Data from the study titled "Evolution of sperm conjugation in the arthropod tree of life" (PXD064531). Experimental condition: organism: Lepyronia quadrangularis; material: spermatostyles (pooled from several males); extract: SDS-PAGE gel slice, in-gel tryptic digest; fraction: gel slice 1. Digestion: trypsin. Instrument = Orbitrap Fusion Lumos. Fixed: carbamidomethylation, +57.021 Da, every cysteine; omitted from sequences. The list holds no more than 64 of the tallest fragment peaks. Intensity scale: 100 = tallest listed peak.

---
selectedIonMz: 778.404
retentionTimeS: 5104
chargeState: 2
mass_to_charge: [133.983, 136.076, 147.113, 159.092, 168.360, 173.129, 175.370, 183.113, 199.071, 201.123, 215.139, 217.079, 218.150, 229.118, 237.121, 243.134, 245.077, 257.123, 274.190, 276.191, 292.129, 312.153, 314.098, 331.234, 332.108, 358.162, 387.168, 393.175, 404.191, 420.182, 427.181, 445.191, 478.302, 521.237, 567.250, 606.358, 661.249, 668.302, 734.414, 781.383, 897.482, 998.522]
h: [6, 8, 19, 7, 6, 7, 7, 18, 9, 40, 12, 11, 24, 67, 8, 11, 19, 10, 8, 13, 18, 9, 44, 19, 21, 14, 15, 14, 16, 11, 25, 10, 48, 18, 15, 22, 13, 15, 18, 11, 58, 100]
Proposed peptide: LDESLTYQQFLAK
ID confidence: 99%
Calculated mass: 1554.7930 Da | Intensity explained: 79% | Cleavages seen: 11 of 12 | Measured neutral mass: 1554.793 Da
Annotated peaks:
ion	m/z
y8	998.522
b2	229.118
y7	897.482
y4	478.302
internal-DES-H2O	314.098
a2	201.123
b4-H2O	427.181
y2	218.150
y5	606.358
internal-DES	332.108
y3	331.234
y1	147.113
internal-DE	245.077
internal-YQ	292.129
internal-TYQQ	521.237
y6	734.414
internal-QQF	404.191
internal-TYQ	393.175
b3	358.162
internal-LT	215.139
internal-ES	217.079
internal-QQ	257.123
b4	445.191
internal-ES-H2O	199.071
imm. Y	136.076